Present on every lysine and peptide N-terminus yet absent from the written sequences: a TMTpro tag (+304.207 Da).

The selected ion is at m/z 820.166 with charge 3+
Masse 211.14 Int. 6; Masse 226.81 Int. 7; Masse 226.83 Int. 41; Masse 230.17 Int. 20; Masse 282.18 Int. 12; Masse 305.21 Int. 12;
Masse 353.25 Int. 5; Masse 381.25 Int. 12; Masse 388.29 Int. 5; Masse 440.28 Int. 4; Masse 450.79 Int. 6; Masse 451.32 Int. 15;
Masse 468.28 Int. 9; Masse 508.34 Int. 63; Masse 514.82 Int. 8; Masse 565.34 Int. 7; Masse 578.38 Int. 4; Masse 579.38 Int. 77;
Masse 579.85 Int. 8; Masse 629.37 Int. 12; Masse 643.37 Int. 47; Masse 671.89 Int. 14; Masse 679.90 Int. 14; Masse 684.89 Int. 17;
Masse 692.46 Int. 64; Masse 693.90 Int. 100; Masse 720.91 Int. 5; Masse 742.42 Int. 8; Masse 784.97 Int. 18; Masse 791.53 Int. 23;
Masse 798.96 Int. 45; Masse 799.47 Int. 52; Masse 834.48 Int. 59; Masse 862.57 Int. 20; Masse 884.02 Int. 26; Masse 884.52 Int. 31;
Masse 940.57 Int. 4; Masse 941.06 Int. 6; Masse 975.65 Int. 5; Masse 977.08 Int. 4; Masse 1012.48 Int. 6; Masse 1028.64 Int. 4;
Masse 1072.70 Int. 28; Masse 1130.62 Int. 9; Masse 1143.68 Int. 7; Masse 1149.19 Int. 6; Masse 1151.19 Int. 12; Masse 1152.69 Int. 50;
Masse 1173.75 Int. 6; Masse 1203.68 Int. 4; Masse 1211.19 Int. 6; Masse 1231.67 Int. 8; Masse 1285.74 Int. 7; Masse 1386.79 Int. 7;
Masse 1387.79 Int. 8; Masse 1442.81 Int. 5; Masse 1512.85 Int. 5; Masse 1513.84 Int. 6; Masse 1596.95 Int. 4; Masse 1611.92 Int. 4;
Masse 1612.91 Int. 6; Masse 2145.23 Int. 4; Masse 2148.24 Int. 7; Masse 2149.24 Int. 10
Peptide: YKQEQTPLAVIAGK [almost certain, 99%]
Bond coverage: 12 of 13 | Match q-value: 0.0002 | Neutral mass: 2457.476 Da | Order not fixed by the main ion series: E4-Q5
Peak annotations: 451.32: y1; 508.34: y2; 579.38: y3; 692.46: y4; 791.53: y5; 862.57: y6; 975.65: y7; 1072.70: y8; 1173.75: y9; 468.28: b1; 450.79: b2^2; 1028.64: b3; 514.82: b3^2; 1285.74: b5; 643.37: b5^2; 1386.79: b6; 693.90: b6^2; 742.42: b7^2; 798.96: b8^2; 834.48: b9^2; 884.02: b10^2; 940.57: b11^2; 578.38: y9-H2O^2; 684.89: b6-H2O^2; 440.28: a1; 211.14: PL internal; 282.18: PLA internal; 381.25: PLAV internal; 305.21: whole tag; 799.47: b8^2 M+1; 884.52: b10^2 M+1; 1387.79: b6 M+1

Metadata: Protease for the digest: trypsin. Measured on Orbitrap Fusion Lumos.